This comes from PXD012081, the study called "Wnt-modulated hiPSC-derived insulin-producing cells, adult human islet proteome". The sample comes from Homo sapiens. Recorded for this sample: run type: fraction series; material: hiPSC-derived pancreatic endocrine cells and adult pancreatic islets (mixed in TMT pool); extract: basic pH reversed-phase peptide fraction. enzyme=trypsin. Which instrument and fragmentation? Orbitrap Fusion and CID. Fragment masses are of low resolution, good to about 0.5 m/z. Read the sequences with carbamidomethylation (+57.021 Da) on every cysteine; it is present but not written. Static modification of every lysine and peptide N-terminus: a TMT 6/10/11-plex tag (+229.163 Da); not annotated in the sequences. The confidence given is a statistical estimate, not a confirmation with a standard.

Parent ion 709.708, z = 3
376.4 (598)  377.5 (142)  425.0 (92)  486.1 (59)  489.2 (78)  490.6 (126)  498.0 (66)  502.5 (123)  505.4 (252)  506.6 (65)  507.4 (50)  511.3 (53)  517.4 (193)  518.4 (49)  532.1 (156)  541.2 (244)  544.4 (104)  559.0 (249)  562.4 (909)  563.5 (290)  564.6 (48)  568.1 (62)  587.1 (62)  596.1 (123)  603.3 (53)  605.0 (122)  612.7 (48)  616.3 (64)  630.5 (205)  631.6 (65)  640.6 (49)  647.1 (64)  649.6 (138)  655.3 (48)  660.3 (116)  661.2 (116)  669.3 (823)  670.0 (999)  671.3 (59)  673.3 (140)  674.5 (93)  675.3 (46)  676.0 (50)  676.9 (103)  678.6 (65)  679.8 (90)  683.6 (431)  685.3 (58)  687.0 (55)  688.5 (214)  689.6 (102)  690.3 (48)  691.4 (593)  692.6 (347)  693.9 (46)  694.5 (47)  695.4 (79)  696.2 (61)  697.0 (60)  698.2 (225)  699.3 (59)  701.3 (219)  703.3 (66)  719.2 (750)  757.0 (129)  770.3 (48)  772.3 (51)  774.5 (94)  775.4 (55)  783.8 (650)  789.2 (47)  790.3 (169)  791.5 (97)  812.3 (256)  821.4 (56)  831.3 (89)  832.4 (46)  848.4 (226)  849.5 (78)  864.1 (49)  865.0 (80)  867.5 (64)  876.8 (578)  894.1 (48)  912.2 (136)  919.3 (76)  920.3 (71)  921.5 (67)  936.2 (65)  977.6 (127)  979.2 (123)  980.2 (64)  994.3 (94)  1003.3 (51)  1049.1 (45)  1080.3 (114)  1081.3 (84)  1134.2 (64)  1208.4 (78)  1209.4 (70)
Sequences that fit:
1) STVIAM[Oxidation]MTQEVEGEK (prob. 70%)
2) STVIAMM[Oxidation]TQEVEGEK (prob. 25%)
Taxon: Homo sapiens
Precursor neutral mass: 2126.102 Da
Assigned peaks (top candidate):
- y1, 376.4
- y1+i, 377.5
- b7^2, 490.6
- y2, 505.4
- y2+i, 506.6
- b3, 517.4
- b3+i, 518.4
- b8^2, 541.2
- y3-H2O, 544.4
- y3, 562.4
- y3+i, 563.5
- b9^2, 605.0
- b4, 630.5
- b4+i, 631.6
- b10^2, 669.3
- b5-H2O, 683.6
- y4, 691.4
- b11^2, 719.2
- b12-H2O^2, 774.5
- b12^2, 783.8
- y5, 790.3
- y5+i, 791.5
- b13^2, 812.3
- b6, 848.4
- b6+i, 849.5
- b14^2, 876.8